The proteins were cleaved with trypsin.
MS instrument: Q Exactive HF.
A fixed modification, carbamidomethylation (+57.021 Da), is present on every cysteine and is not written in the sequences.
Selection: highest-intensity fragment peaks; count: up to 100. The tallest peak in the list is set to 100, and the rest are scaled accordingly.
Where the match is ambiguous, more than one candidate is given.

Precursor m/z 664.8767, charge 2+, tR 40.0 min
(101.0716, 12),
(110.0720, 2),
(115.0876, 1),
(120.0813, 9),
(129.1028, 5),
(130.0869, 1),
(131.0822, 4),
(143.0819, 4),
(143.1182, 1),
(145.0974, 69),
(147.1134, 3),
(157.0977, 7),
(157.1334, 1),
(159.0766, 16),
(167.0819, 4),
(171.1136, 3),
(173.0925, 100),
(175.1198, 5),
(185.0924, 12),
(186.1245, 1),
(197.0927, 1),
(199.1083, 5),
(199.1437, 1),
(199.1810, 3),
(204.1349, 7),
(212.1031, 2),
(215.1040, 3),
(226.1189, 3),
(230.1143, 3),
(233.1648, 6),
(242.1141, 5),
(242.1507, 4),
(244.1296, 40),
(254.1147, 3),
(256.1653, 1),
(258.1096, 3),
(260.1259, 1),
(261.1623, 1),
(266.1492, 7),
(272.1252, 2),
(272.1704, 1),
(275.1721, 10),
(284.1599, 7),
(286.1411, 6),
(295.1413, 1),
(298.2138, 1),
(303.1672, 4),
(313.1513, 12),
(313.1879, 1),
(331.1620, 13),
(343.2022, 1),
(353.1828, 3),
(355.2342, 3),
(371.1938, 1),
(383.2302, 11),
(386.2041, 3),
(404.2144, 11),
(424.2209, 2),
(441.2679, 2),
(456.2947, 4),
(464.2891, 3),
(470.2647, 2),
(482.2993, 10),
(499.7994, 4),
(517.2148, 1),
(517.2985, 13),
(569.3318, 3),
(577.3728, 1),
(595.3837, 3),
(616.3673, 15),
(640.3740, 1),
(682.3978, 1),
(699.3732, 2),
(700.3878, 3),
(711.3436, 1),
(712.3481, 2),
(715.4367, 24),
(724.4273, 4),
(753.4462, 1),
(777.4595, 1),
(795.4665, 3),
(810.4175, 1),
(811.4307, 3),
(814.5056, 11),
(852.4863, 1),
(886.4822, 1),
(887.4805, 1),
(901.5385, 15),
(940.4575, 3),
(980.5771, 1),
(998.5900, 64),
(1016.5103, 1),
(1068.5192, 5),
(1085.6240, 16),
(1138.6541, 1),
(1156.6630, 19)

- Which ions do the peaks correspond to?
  {"147.1134": "y1 +K", "204.1349": "y2 +G", "275.1721": "y3 +A", "404.2144": "y4 +E", "517.2985": "y5 +I", "616.3673": "y6 +V", "715.4367": "y7 +V", "814.5056": "y8 +V", "901.5385": "y9 +S", "998.5900": "y10 +P", "499.7994": "y10^2", "1085.6240": "y11 +S", "1156.6630": "y12 +A", "173.0925": "b2 +TA", "244.1296": "b3 +A", "331.1620": "b4 +S", "129.1028": "y1-H2O", "130.0869": "y1-NH3", "186.1245": "y2-H2O", "386.2041": "y4-H2O", "980.5771": "y10-H2O", "1138.6541": "y12-H2O", "226.1189": "b3-H2O", "313.1513": "b4-H2O", "145.0974": "a2", "303.1672": "a4", "115.0876": "int. AA-CO", "131.0822": "int. AS-CO", "143.0819": "int. AA", "157.0977": "int. SP-CO", "159.0766": "int. AS", "167.0819": "int. SP-H2O", "185.0924": "int. SP", "199.1437": "int. VV", "212.1031": "int. AAS-H2O", "230.1143": "int. AAS", "254.1147": "int. SPS-H2O", "258.1096": "int. EAG", "266.1492": "int. PSV-H2O", "272.1252": "int. SPS", "284.1599": "int. PSV", "298.2138": "int. VVV", "371.1938": "int. SPSV", "383.2302": "int. PSVV", "482.2993": "int. PSVVV", "595.3837": "int. PSVVVI"}

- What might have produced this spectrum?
  TAASPSVVVIEAGK
Assignment confidence: high, 99%
Other candidates: none close